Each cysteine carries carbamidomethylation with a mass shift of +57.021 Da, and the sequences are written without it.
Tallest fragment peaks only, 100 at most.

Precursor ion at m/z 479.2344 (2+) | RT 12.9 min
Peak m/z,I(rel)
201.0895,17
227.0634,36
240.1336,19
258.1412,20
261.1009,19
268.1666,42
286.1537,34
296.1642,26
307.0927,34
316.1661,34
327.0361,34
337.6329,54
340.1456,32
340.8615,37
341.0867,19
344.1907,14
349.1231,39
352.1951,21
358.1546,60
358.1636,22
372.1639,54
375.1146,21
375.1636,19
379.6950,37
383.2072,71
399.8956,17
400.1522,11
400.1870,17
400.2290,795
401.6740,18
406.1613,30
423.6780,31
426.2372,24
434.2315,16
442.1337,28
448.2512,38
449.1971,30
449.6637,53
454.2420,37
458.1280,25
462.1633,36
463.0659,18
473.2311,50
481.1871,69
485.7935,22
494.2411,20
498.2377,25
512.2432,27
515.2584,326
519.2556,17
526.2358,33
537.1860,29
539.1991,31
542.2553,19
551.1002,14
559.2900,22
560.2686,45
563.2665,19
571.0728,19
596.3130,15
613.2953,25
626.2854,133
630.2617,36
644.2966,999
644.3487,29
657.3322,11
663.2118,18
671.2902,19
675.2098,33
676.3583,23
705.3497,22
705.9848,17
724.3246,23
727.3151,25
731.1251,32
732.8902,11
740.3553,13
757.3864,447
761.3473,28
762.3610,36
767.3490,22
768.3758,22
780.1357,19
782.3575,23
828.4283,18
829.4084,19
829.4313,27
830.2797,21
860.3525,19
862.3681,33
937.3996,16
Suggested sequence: EAIEDPQR (0.50); or EALEDPQR (0.50)
Neutral mass: 956.454 Da
Annotated peaks, taking the likeliest candidate: 400.2290: y3 | 515.2584: y4 | 644.2966: y5 | 757.3864: y6 | 828.4283: y7 | 201.0895: b2 | 286.1537: y2-NH3 | 383.2072: y3-NH3 | 498.2377: y4-NH3 | 626.2854: y5-H2O | 740.3553: y6-NH3 | 296.1642: b3-H2O | 358.1636: internal-IED

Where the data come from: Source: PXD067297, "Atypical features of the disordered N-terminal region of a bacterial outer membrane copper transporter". The sample analysed here came from Caulobacter vibrioides NA1000. Conditions of this sample: strain: NA1000; medium: PYE. Proteolysis was carried out with trypsin. Acquisition instrument: timsTOF Pro.